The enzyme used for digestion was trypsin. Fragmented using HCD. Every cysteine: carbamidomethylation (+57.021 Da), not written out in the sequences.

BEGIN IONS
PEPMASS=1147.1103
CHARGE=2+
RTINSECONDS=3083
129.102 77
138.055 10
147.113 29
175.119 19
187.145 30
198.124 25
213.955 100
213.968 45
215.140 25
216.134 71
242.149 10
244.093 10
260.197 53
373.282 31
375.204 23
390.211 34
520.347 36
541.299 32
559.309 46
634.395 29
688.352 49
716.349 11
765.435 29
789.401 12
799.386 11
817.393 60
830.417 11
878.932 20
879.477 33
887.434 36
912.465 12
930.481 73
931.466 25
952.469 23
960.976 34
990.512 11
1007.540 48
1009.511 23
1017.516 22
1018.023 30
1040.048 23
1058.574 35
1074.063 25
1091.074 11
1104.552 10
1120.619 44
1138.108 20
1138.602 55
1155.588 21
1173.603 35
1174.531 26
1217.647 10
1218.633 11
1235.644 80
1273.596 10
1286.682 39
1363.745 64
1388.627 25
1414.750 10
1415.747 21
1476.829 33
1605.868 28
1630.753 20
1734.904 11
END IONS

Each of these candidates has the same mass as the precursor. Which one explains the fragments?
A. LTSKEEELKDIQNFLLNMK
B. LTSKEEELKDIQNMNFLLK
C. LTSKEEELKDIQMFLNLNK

Select B (LTSKEEELKDIQNMNFLLK). Counting the matched b and y ions gives 21 for A, 29 for B and 20 for C.

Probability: 99%
Fragment assignments: 129.102 = y1-H2O; 147.113 = y1; 187.145 = a2; 198.124 = int. SK-H2O; 215.140 = b2; 216.134 = int. SK; 242.149 = int. IQ; 260.197 = y2; 373.282 = y3; 375.204 = int. NFL; 520.347 = y4; 541.299 = b5-H2O; 559.309 = b5; 634.395 = y5; 688.352 = b6; 765.435 = y6; 789.401 = a7; 799.386 = b7-H2O; 817.393 = b7; 830.417 = b14^2; 878.932 = b15-NH3^2; 879.477 = y7; 887.434 = b15^2; 912.465 = b8-H2O; 930.481 = b8; 952.469 = b16-NH3^2; 960.976 = b16^2; 990.512 = y8-NH3; 1007.540 = y8; 1017.516 = b17^2; 1018.023 = b17^2 M+1; 1040.048 = y17^2; 1058.574 = b9; 1074.063 = b18^2; 1120.619 = y9; 1138.108 = precursor-H2O^2; 1138.602 = precursor-NH3^2; 1155.588 = b10-H2O; 1173.603 = b10; 1217.647 = y10-H2O; 1218.633 = y10-NH3; 1235.644 = y10; 1286.682 = b11; 1363.745 = y11; 1414.750 = b12; 1476.829 = y12; 1605.868 = y13; 1734.904 = y14